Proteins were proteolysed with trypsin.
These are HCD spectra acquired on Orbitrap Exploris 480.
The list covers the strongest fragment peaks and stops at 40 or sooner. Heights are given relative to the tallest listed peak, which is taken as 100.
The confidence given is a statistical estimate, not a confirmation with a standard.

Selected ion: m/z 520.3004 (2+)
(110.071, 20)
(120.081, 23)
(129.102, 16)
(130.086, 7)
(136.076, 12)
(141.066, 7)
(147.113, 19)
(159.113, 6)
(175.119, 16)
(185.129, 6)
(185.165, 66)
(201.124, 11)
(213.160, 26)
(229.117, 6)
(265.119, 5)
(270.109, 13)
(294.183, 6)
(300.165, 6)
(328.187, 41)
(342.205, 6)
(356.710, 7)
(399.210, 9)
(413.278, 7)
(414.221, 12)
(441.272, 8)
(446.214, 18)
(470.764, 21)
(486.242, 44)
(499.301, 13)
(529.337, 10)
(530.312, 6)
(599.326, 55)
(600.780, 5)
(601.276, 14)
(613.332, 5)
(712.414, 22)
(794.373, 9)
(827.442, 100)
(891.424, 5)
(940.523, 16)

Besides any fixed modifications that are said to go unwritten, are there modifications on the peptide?
None.

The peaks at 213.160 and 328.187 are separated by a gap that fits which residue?
Between the peaks lies a gap of 115.027, matching aspartate (D), for which the residue mass is 115.027.

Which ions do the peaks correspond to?
y1 +R	175.119
y3 +HS	399.210
y4 +S	486.242
y5 +I	599.326
y5²⁺	300.165
y6 +I	712.414
y6²⁺	356.710
y7 +D	827.442
y7²⁺	414.221
y8 +L	940.523
y8²⁺	470.764
b2 +VL	213.160
b3 +D	328.187
b4 +I	441.272
a2	185.165
a4	413.278
int. IS	201.124
int. LD	229.117
int. LDI	342.205
immonium H	110.071

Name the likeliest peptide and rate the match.
VLDIISHSR
ID confidence: 99%

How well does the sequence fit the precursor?
Calculated m/z: 520.2984; error: +3.9 ppm.

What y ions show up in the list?
y1, y3, y4, y5, y6, y7 and y8.

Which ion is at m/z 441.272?
m/z 441.272, ion b4, the first 4 residues (VLDI), charge 1+.

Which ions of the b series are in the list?
b2, b3 and b4.